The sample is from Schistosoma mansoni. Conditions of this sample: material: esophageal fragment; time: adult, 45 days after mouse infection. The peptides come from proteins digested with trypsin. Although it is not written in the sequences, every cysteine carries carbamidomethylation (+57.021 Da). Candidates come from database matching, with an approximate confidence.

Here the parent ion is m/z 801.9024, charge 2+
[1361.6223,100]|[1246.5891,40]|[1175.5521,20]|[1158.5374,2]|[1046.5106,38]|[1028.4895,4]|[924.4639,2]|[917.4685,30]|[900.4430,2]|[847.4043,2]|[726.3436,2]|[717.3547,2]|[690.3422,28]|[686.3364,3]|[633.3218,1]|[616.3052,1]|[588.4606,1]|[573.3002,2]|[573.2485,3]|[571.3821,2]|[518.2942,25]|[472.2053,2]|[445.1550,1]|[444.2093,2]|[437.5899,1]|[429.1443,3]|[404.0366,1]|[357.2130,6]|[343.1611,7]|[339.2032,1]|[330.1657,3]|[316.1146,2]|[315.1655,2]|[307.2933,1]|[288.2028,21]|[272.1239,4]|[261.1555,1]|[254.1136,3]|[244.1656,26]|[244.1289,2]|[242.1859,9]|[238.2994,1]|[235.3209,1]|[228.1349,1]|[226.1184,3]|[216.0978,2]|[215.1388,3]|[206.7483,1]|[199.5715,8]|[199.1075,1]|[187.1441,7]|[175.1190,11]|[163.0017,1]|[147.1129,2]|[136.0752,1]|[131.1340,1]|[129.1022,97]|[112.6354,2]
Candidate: IKDAEENLGDTEIR - high, 99%
Calculated mass: 1601.7897 Da | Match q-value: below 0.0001 | Species: Schistosoma mansoni
Explained peaks: 175.1190 [y1+], 228.1349 [internal NL], 242.1859 [b2+], 244.1289 [internal KD], 288.2028 [y2+], 315.1655 [internal KDA], 316.1146 [internal DAE], 339.2032 [b3-H2O+], 357.2130 [b3+], 444.2093 [internal KDAE], 445.1550 [internal DAEE], 518.2942 [y4+], 633.3218 [y5+], 686.3364 [b6+], 690.3422 [y6+], 900.4430 [y8-NH3+], 917.4685 [y8+], 1046.5106 [y9+], 1158.5374 [y10-NH3+], 1175.5521 [y10+], 1246.5891 [y11+], 1361.6223 [y12+]